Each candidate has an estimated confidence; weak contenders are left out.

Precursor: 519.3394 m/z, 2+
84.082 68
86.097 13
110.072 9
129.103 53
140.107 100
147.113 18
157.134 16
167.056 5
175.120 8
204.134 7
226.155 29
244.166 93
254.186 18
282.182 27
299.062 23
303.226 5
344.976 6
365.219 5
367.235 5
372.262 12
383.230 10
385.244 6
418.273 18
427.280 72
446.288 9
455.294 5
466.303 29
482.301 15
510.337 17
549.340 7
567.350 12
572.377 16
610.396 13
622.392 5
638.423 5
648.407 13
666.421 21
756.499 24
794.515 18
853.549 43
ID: [Propionyl]-KPK[Propionyl]TVKPK
Match probability: 70%
Could also be: K[Propionyl]PK[Propionyl]TVKPK [20%]
Same sequence; the site is what is uncertain.
Assigned peaks for the leading candidate: 84.082 Imm-K-NH3, 129.103 y1-H2O, 147.113 y1, 157.134 a1, 226.155 y2-H2O, 244.166 y2, 254.186 a2, 282.182 b2, 365.219 PK[Propionyl]T-H2O internal, 367.235 K[Propionyl]TV-H2O internal, 372.262 y3, 383.230 PK[Propionyl]T internal, 385.244 K[Propionyl]TV internal, 418.273 y7-H2O²⁺, 427.280 y7²⁺, 446.288 b7²⁺, 466.303 b3, 482.301 PK[Propionyl]TV internal, 510.337 p-H2O²⁺, 549.340 b4-H2O, 567.350 b4, 572.377 y5, 610.396 PK[Propionyl]TVK internal, 638.423 a5, 648.407 b5-H2O, 666.421 b5, 756.499 y6, 794.515 b6, 853.549 y7

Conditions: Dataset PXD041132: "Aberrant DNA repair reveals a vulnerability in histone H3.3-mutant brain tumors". The sample was taken from Homo sapiens. Sample conditions: strain: U2OS; material: cells (histone gel bands from total extract). Proteolysis was carried out with trypsin. Measured on Q Exactive HF (HCD).